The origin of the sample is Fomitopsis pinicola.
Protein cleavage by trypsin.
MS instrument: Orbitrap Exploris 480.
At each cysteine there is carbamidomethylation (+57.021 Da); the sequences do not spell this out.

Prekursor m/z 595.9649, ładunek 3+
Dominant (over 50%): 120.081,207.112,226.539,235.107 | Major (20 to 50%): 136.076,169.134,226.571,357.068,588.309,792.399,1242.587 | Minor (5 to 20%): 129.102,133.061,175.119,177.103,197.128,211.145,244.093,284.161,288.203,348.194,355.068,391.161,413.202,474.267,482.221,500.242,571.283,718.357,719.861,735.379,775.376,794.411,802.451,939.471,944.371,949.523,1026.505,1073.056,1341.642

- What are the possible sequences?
  AYLPVSESFGFNGELR
Match probability: 99%

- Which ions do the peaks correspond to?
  {"y1": 175.119, "y2": 288.203, "y4": 474.267, "y5": 588.309, "y6": 735.379, "y7": 792.399, "y8": 939.471, "y9": 1026.505, "y11": 1242.587, "y12": 1341.642, "y13(2+)": 719.861, "b2": 235.107, "b3": 348.194, "y5-NH3": 571.283, "y6-NH3": 718.357, "y7-NH3": 775.376, "a2": 207.112, "PV-CO internal": 169.134, "PV internal": 197.128, "LP internal": 211.145, "PVS internal": 284.161, "PVSE internal": 413.202, "immonium F": 120.081, "immonium Y": 136.076}

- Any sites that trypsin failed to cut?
  None.

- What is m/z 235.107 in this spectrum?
  The signal at m/z 235.107 corresponds to b2, namely the first 2 residues (AY), charge 1+.